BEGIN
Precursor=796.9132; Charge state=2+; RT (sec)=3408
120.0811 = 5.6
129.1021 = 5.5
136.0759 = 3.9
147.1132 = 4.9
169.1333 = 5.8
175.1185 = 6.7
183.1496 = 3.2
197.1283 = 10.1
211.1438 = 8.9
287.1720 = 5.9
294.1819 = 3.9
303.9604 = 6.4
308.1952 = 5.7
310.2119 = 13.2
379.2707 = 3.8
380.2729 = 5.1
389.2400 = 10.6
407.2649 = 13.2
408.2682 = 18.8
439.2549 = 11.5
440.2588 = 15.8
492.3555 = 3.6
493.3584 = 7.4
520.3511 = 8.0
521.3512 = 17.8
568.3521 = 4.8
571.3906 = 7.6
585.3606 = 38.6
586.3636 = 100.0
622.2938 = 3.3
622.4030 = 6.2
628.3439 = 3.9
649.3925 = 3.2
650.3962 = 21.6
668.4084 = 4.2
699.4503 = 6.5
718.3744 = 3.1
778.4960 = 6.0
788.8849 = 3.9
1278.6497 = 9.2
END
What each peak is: y1 +K = 147.11; y2 +F = 294.18; y6 = 718.37; y12 = 1278.65; y1-H2O = 129.10; immonium F = 120.08
What it could be:
1) GSGISSSSVLHGMVFK, fair
Measured neutral mass: 1591.812 Da

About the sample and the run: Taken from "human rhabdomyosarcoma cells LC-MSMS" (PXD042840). Organism(s): Homo sapiens. Recorded for this sample: strain: RD cell line; EV-A71 strain H; material: cells; medium: DMEM with 2% FBS; treatment: EV-A71 infection + vehicle (PBS); dose: MOI 0.01; time: 24 h. Peptides were generated by digestion with trypsin. Fragmentation by HCD; spectra measured on Q Exactive HF.